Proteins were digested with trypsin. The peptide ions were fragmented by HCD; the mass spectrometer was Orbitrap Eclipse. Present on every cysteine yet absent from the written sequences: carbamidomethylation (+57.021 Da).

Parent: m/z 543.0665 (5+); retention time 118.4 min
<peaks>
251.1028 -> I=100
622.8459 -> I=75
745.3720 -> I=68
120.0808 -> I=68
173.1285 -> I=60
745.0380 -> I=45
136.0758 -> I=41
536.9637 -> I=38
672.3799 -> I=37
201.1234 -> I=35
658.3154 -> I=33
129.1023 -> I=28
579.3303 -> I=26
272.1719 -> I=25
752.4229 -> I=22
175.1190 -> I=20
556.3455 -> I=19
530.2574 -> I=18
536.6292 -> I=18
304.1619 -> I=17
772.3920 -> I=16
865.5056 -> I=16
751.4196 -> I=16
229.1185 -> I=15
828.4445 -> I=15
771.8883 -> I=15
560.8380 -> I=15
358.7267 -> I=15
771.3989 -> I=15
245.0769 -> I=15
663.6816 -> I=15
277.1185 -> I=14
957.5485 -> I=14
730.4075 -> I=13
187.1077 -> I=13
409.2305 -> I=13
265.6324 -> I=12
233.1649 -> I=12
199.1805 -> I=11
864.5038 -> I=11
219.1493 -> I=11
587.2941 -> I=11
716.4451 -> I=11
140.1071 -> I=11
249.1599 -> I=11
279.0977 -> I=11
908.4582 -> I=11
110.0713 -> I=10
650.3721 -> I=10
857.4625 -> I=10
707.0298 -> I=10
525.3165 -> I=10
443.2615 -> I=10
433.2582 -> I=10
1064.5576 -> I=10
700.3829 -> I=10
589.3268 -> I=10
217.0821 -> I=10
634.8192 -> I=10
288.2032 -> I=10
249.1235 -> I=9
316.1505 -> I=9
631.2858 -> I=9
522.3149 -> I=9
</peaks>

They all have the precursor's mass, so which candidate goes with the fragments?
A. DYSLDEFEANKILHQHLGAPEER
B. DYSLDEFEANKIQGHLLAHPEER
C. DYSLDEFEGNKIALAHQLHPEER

A. b and y ions matched: 12 for A, 8 for B and 9 for C.

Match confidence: 0.99
Fragment assignments: y1 (175.1190), y2 (304.1619), y4 (530.2574), y4(2+) (265.6324), y6 (658.3154), y7 (771.3989), y8 (908.4582), y10(2+) (587.2941), y12(2+) (700.3829), y17(3+) (663.6816), y19(3+) (745.0380), b2 (279.0977), a2 (251.1028), int. SLD (316.1505), immonium H (110.0713), immonium F (120.0808), immonium Y (136.0758), y19(3+) isotope (745.3720)
Probable second peptide in the scan: QTFEAAILTQLHPR, charge 3, m/z 542.30; its peaks: y2 (272.1719), y3 (409.2305), y4 (522.3149), y5 (650.3721), y6 (751.4196), y7 (864.5038)